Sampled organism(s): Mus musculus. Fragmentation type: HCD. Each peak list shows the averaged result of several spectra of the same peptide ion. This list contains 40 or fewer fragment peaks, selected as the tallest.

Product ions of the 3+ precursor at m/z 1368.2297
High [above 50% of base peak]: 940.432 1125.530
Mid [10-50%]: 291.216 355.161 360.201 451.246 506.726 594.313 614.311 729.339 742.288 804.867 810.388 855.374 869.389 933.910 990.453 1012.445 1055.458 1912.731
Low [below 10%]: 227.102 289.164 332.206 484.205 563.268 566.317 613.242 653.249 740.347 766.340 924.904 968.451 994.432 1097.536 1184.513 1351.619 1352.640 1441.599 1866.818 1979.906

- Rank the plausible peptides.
  (+144.10)-GSAPHSESDIPEQEEEILGS(+79.97)DDDEQEDPNDYC(+57.02)K(+144.10)
Probability: 99%
Competing matches: none in contention

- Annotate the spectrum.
  291.22 = y1, 451.25 = y2, 614.31 = y3, 729.34 = y4, 940.43 = y6, 1055.46 = y7, 1184.51 = y8, 1441.60 = y10, 289.16 = b2, 360.20 = b3, 594.31 = b5, 810.39 = b7, 1012.45 = b9, 506.73 = b9++, 1125.53 = b10, 563.27 = b10++, 1351.62 = b12, 740.35 = b13++, 804.87 = b14++, 869.39 = b15++, 1866.82 = b16, 933.91 = b16++, 1979.91 = b17, 990.45 = b17++, 1912.73 = y15-H3PO4, 994.43 = b9-H2O, 924.90 = b16-H2O++, 332.21 = a3, 566.32 = a5, 1097.54 = a10, 227.10 = internal PE, 355.16 = internal PEQ, 484.21 = internal PEQE, 613.24 = internal PEQEE, 653.25 = internal PHSESD, 742.29 = internal PEQEEE, 1352.64 = b12 isotope